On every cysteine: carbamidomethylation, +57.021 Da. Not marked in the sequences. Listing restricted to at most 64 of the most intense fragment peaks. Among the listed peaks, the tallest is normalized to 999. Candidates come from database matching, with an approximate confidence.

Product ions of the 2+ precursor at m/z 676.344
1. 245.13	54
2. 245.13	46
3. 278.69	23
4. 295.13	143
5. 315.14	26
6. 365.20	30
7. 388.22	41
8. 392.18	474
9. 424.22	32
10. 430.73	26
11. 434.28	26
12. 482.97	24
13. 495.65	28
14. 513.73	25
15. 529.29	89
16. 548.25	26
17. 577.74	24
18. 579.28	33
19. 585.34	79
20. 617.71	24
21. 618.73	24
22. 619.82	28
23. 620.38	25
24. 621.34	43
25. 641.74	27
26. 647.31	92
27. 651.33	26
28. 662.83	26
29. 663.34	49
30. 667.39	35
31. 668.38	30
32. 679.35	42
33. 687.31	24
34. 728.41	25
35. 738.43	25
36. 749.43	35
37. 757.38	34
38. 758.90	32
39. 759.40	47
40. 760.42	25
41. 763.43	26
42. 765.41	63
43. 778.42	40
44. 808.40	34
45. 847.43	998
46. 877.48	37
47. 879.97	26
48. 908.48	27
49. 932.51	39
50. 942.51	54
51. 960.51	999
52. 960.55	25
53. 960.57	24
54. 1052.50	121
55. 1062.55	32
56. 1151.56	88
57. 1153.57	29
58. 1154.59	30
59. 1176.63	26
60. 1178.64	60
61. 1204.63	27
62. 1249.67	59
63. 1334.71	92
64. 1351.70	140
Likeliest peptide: SLVERFDIPFE
P(correct): 99%
Not ruled out: none in contention
Modified residues: none; Formula: C63H94N14O19; Share of listed intensity explained: 64%; Bonds covered: 7 of 10; Precursor neutral mass: 1350.673 Da; Cleavage: one end was not made by the enzyme
Peak identities: 245.13 -> PF internal | 295.13 -> y2 | 392.18 -> y3 | 424.22 -> b7 2+ | 529.29 -> b9 2+ | 548.25 -> ERFD internal | 585.34 -> b5 | 847.43 -> b7 | 932.51 -> a8 | 942.51 -> b8-H2O | 960.51 -> b8 | 1052.50 -> y8 | 1151.56 -> y9 | 1204.63 -> b10

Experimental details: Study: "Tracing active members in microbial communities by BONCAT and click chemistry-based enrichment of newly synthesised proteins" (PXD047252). The study's record names Saccharomyces cerevisiae and Escherichia coli str. K-12 substr. W3110. Sample details: extract: newly synthesised protein eluate (amino acid-blocked streptavidin beads). Enzymatic digestion was performed using trypsin. For these measurements the instrument was Bruker Daltonics timsTOF series.